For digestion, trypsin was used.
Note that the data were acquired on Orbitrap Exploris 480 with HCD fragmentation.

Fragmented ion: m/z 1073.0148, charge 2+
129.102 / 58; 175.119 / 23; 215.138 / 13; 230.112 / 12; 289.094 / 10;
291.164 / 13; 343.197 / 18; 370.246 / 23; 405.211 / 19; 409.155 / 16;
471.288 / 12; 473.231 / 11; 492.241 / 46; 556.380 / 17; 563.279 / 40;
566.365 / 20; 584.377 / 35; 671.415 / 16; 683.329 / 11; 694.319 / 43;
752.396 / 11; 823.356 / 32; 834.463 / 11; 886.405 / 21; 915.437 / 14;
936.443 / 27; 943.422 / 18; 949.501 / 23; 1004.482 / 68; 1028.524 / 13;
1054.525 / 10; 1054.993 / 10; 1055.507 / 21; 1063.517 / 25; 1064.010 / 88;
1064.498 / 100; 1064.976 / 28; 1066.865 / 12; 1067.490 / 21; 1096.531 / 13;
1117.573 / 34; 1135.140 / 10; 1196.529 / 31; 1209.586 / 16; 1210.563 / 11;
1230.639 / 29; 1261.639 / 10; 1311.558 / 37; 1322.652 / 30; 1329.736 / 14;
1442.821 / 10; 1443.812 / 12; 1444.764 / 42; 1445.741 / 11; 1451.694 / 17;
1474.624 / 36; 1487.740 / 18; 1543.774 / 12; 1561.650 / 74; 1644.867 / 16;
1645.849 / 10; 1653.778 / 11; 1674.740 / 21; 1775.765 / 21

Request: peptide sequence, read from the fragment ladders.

At charge 2+, a precursor m/z of 1073.0148 gives a neutral mass of 2144.015 Da.

Here is the y series, read from the C-terminus and starting from water plus a proton (19.018):
y? 291.164: +272.146 = a gap that this step does not resolve
y? 405.211: +114.047 = N
y? 492.241: +87.030 = S
y? 563.279: +71.038 = A
y? 694.319: +131.040 = M
y? 823.356: +129.037 = E
y? 936.443: +113.087 = L/I
y? 1067.490: +131.047 = M
y? 1196.529: +129.039 = E
y? 1311.558: +115.029 = D
y? 1474.624: +163.066 = Y
y? 1561.650: +87.026 = S
y? 1674.740: +113.090 = L/I
Intact peptide (MH+) less the final y ion: 470.28 = a gap that this step does not resolve

In the b series, reading runs from the N-terminus and begins at a proton (1.007):
b? 370.246: +369.239 = a gap that this step does not resolve
b? 471.288: +101.042 = T
b? 584.377: +113.089 = L/I
b? 671.415: +87.038 = S
b? 834.463: +163.048 = Y
b? 949.501: +115.038 = D
b? 1209.586: +260.085 = a gap that fits E + M (order open)
b? 1322.652: +113.066 = L/I
b? 1451.694: +129.042 = E
b? 1653.778: +202.084 = a gap that fits A + M, or C + V, or T + T (order open)

Combined: [gap 369.239]TLSYDEMLEMASN[gap 272.146]. These steps give only the mass of each gap. Each L may be isoleucine.

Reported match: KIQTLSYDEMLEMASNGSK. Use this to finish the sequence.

KIQ accounts for the 369.239 gap (calc. 369.238).
GSK accounts for the 272.146 gap (calc. 272.148).
Total: 2144.013 Da calculated, 2144.015 Da from the precursor.

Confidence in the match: 0.99
Matched peaks: precursor-NH3++ (1064.498), precursor-H2O++ (1064.010), y14 (1561.650), y1-H2O (129.102), y5 (492.241), y7 (694.319), y6 (563.279), y12 (1311.558), y13 (1474.624), b5 (584.377), y8 (823.356), y11 (1196.529), b11 (1322.652), y9 (936.443), b8 (949.501), b3 (370.246), y10 (1067.490), y15 (1674.740), y16 (1775.765), b5-H2O (566.365), y4 (405.211), y17-H2O++ (943.422), internal IQT (343.197), b12 (1451.694), a5 (556.380), b6 (671.415), b10 (1209.586), internal TL (215.138), y3 (291.164), b4 (471.288), internal QT (230.112), b14 (1653.778), b7 (834.463)